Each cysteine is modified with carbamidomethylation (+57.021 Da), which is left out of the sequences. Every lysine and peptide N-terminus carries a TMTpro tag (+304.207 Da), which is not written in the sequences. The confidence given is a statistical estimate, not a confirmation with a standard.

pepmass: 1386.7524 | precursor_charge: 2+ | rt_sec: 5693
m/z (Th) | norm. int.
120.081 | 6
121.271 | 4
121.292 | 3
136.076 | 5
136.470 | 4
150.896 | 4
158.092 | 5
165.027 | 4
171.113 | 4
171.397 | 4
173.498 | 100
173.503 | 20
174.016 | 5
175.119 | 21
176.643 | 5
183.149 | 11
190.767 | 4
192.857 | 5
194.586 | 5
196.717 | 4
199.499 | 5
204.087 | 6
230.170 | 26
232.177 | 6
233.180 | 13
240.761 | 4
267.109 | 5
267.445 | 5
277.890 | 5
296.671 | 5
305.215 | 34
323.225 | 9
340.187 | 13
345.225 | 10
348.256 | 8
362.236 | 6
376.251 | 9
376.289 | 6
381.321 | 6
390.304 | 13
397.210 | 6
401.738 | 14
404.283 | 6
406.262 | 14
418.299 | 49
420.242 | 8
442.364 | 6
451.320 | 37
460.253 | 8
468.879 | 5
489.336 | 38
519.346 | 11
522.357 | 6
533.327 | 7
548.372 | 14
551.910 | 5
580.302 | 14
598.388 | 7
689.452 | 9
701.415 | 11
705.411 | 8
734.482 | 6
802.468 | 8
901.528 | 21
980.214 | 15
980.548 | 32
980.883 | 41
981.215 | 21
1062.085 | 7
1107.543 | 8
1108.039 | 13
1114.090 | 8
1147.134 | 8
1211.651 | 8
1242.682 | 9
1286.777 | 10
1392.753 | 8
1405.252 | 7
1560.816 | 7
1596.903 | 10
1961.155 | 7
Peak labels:
158.092,y1-17
175.119,y1
305.215,cleaved tag
345.225,y3
390.304,a1
397.210,internal APDL
418.299,b1
460.253,y4
489.336,b2
701.415,b4
901.528,b6
1560.816,b12
1596.903,y16
Suggested sequence: LAPDLSCDTAVILGQGNVALDVAR (good, 90%)
Modified residues: only the fixed ones
Elemental formula: C113[13C]7H203N31[15N]2O39S
Calculated monoisotopic mass: 2771.4812 Da
Error: +3.3 ppm
Backbone bonds with an ion: 9 of 23
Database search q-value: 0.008
Taxon: Rattus norvegicus
Measured neutral mass: 2771.490 Da

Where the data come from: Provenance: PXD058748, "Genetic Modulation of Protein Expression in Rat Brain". The analysed material came from Rattus norvegicus. The sample: material: whole brain. For digestion, trypsin was used. Fragmentation by HCD; spectra measured on Orbitrap Fusion.